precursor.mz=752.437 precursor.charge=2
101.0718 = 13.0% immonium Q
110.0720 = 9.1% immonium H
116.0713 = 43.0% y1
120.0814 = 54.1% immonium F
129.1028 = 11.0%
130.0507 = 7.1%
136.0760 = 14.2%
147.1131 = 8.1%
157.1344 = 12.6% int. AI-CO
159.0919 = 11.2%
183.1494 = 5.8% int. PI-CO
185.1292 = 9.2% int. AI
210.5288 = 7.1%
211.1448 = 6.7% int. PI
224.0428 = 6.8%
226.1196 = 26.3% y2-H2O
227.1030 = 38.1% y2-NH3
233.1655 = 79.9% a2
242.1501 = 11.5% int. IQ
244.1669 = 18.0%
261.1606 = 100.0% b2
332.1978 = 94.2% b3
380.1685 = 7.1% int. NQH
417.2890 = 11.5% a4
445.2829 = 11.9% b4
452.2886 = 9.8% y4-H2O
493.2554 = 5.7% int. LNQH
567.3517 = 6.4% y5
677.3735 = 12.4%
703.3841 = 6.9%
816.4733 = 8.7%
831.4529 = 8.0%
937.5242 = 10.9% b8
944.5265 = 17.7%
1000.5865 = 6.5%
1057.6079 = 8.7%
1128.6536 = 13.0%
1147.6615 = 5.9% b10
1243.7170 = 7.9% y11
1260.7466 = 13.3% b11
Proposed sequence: IFAILNQHPIIQP
Confidence: 99%
Chemical formula: C72H114N18O17
Share of listed intensity explained: 78%
Cleavages seen: 7 of 12
Species: Bacillus subtilis
Observed mass: 1502.859 Da
Stretches of unproven order: I1-F2, L5-H8, P9-I10

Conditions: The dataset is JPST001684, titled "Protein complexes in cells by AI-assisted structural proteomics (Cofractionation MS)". The sample under study is from Bacillus subtilis subsp. subtilis str. 168. Recorded for this sample: strain: 168. The peptides come from proteins digested with trypsin. What were the spectra measured on? Q Exactive.